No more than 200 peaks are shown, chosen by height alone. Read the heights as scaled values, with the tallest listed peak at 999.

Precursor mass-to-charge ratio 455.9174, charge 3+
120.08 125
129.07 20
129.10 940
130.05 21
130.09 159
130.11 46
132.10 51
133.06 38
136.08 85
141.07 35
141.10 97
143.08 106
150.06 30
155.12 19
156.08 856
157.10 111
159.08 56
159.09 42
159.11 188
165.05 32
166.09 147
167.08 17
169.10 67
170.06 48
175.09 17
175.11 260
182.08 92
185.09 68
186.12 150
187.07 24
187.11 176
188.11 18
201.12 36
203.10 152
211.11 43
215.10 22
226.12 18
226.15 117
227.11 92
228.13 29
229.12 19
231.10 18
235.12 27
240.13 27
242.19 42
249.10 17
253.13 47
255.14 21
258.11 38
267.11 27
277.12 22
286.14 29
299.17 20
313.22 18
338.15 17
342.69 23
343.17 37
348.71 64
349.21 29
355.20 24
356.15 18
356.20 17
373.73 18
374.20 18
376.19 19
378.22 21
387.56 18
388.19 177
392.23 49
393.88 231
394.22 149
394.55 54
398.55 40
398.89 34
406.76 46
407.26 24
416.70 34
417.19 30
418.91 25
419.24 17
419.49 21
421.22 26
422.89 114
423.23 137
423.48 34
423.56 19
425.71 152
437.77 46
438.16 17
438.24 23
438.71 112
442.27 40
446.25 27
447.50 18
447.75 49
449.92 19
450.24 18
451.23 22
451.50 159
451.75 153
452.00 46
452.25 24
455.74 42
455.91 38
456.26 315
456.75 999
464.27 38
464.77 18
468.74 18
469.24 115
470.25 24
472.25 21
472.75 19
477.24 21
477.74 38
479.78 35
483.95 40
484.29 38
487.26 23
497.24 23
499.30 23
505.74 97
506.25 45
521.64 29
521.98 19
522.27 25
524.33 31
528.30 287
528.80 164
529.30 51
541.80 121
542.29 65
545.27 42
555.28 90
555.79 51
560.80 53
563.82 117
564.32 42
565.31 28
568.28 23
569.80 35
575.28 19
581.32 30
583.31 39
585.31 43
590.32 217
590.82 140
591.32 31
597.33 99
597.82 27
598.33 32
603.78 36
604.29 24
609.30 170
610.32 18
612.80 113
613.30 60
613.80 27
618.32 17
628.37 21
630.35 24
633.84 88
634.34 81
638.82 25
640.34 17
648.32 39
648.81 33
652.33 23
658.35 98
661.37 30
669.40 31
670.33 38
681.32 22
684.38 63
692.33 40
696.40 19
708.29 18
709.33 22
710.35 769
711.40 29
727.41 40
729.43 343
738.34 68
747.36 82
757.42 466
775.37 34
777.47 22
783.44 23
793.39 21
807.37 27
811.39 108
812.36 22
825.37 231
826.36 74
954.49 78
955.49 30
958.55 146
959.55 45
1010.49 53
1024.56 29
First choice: VSPKEEVKLEAH (near certain)
Formula: C60H100N16O20
Calculated mass: 1364.7300 Da
Share of listed intensity explained: 24%
Cleavages seen: 10 of 11
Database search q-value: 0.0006
Precursor neutral mass: 1364.730 Da
Peptide ends: one end was not made by the enzyme
Order not shown by the fragments: none
Peak assignments:
y(1)+ 156.08
y(2)+ 227.11
y(3)+ 356.15
y(4)+ 469.24
y(5)+ 597.33
y(5)++ 299.17
y(6)+ 696.40
y(6)++ 348.71
y(8)+ 954.49
y(8)++ 477.74
y(9)++ 541.80
y(10)++ 590.32
y(10)+++ 393.88
y(11)++ 633.84
y(11)+++ 422.89
b(2)+ 187.11
b(6)+ 670.33
y(3)-H2O+ 338.15
y(4)-H2O+ 451.23
y(4)-H2O++ 226.12
y(8)-H2O++ 468.74
y(10)-H2O++ 581.32
b(2)-H2O+ 169.10
b(6)-H2O+ 652.33
a(2)+ 159.11
precursor-H2O+++ 449.92
precursor-NH3+++ 450.24
internal PKE 355.20
internal PKEEV 583.31
internal PKEEVK 711.40
b(2)+ M+1 188.11
y(6)++ M+1 349.21
y(10)+++ M+1 394.22
y(10)+++ M+2 394.55
y(11)+++ M+1 423.23
y(11)+++ M+2 423.56
y(4)+ M+1 470.25
y(9)++ M+1 542.29
y(10)++ M+1 590.82
y(10)++ M+2 591.32
y(11)++ M+1 634.34
y(8)+ M+1 955.49

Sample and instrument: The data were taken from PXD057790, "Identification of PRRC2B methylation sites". The analysed material came from Homo sapiens. Anti-HA immunoprecipitation from HEK 293T cells; S-trap digestion with chymotrypsin, reduction and alkylation, Oasis HLB cleanup; nanoAcquity nanoLC on Q Exactive Plus, DDA Top10; Proteome Discoverer search for arginine methylation. Protease used: chymotrypsin. Fragmentation was done with HCD.